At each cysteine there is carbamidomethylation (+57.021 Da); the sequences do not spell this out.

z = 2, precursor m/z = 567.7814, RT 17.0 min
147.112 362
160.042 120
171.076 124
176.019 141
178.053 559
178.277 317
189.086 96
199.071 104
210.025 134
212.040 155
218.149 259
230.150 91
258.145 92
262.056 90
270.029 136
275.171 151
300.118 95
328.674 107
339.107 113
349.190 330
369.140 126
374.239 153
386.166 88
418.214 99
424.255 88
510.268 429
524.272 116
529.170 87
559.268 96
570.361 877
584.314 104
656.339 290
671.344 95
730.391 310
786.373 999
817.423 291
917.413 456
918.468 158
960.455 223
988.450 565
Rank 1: DRLAQSDMAK [good]
Modifications: none; Molecular formula: C45H79N15O17S; Mass error: -1.5 ppm; Intensity explained: 42%; Backbone bonds with an ion: 6 of 9; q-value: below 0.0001
Assignments:
| m/z | ion |
|---|---|
| 786.37 | b_7 |
| 988.45 | b_9 |
| 917.41 | b_8 |
| 510.27 | y_9++ |
| 147.11 | y_1 |
| 349.19 | y_3 |
| 218.15 | y_2 |
| 960.46 | a_9 |
| 584.31 | b_5 |
| 559.27 | precursor-NH3++ |
| 671.34 | b_6 |

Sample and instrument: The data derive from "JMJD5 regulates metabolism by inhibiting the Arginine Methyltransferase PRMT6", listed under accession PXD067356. The study's record names Homo sapiens and Mus musculus. Sample details: genotype: JMJD5 catalytically dead mutant. The proteins had been digested by trypsin. The mass spectrometer used was Orbitrap Fusion Lumos, with HCD as the fragmentation method.